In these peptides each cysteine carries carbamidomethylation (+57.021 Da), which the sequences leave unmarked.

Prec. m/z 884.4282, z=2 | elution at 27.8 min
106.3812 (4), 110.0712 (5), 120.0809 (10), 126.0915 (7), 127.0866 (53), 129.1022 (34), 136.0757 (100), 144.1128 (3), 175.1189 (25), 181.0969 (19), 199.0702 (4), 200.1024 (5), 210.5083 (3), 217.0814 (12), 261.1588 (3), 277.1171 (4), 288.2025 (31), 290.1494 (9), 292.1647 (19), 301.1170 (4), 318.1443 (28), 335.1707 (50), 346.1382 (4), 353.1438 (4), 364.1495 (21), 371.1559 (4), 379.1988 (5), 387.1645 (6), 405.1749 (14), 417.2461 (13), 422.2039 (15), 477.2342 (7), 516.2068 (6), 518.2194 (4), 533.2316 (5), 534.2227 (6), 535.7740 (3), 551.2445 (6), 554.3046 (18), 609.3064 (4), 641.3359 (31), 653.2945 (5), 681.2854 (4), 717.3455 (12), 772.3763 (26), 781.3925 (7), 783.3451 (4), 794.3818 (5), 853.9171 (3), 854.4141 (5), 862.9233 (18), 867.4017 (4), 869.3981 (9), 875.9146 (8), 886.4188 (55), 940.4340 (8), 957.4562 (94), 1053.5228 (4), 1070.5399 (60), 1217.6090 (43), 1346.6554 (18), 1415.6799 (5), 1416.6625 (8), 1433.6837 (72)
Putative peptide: YK[Carbamyl]SEFLANMSHELR
Match probability: 0.90
Modifications: carbamylation on K2; Molecular formula: C77H118N22O24S; Precursor error: +0.5 ppm; Bonds covered: 12 of 13; Observed mass: 1766.842 Da
Peak labels:
| m/z | ion |
|---|---|
| 175.1189 | y1 |
| 288.2025 | y2 |
| 417.2461 | y3 |
| 554.3046 | y4 |
| 641.3359 | y5 |
| 772.3763 | y6 |
| 886.4188 | y7 |
| 957.4562 | y8 |
| 1070.5399 | y9 |
| 535.7740 | y9(2+) |
| 1217.6090 | y10 |
| 609.3064 | y10(2+) |
| 1346.6554 | y11 |
| 1433.6837 | y12 |
| 717.3455 | y12(2+) |
| 335.1707 | b2 |
| 422.2039 | b3 |
| 551.2445 | b4 |
| 869.3981 | y7-NH3 |
| 940.4340 | y8-NH3 |
| 1053.5228 | y9-NH3 |
| 1415.6799 | y12-H2O |
| 1416.6625 | y12-NH3 |
| 318.1443 | b2-NH3 |
| 405.1749 | b3-NH3 |
| 533.2316 | b4-H2O |
| 534.2227 | b4-NH3 |
| 681.2854 | b5-NH3 |
| 875.9146 | parent-NH3(2+) |
| 199.0702 | internal SE-H2O |
| 217.0814 | internal SE |
| 261.1588 | internal FL |
| 277.1171 | internal EF |
| 346.1382 | internal SEF-H2O |
| 364.1495 | internal SEF |
| 477.2342 | internal SEFL |
| 110.0712 | Imm-H |
| 120.0809 | Imm-F |
| 136.0757 | Imm-Y |

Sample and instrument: Sample source (organism): Streptomyces coelicolor. The study maps lysine acetylation and succinylation in Streptomyces coelicolor and tests how deleting the sirtuin-type deacylases CobB1 and CobB2 changes them. Wild type was profiled for the acetylome, and wild type, ∆SccobB1 and ∆SccobB2 were quantified in three biological replicates after antibody enrichment of acetylated or succinylated peptides. Mycelium from TSB with 50 mM glucose was lysed in urea buffer with deacetylase inhibitors, TCA-precipitated and trypsin-digested. Acetyl- or succinyl-lysine peptides were enriched with antibody beads and run by nanoLC-MS/MS, data-dependent top 20, on a Q Exactive Orbitrap. Recorded for this sample: strain: M145; material: mycelium cells; medium: TSB with 50 mM glucose; time: log phase, 2 days. The proteins underwent trypsin digestion. The peptide ions were fragmented by HCD; the mass spectrometer was Q Exactive HF-X.